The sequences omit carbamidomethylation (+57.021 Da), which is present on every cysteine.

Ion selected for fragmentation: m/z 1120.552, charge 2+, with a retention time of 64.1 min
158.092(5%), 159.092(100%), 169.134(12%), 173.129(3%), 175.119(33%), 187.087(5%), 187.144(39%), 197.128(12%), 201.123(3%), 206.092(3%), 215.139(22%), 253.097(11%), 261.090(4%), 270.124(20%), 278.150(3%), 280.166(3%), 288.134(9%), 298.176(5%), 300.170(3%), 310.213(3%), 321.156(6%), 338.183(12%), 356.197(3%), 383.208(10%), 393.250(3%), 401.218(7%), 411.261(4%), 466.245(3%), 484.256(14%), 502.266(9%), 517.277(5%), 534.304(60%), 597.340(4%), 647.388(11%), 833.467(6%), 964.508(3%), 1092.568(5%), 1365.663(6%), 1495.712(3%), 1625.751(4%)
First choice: TLWTIMEGTDQMWLPVYR
Est. probability: 99%
Molecular formula: C103H154N24O28S2
Theoretical neutral mass: 2239.0806 Da
Share of listed intensity explained: 87%
Bond coverage: 12 of 17
Precursor neutral mass: 2239.089 Da
Peaks accounted for: 158.09 -> y(1)-NH3, 159.09 -> immonium W, 175.12 -> y(1), 187.14 -> a(2), 197.13 -> b(2)-H2O, 215.14 -> b(2), 261.09 -> internal-ME, 270.12 -> internal-WT-H2O, 288.13 -> internal-WT, 300.17 -> internal-LW, 310.21 -> internal-LPV, 321.16 -> y(2)-NH3, 338.18 -> y(2), 383.21 -> b(3)-H2O, 401.22 -> b(3), 484.26 -> b(4)-H2O, 502.27 -> b(4), 517.28 -> y(4)-NH3, 534.30 -> y(4), 597.34 -> b(5)-H2O, 647.39 -> y(5), 833.47 -> y(6), 964.51 -> y(7), 1092.57 -> y(8), 1365.66 -> y(11), 1625.75 -> y(13)

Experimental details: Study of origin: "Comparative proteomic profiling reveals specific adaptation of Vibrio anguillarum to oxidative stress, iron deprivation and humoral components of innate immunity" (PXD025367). The sample: organism: Vibrio anguillarum. The sample was digested using trypsin. Mass spectrometer: Q Exactive. Fragmentation method: HCD.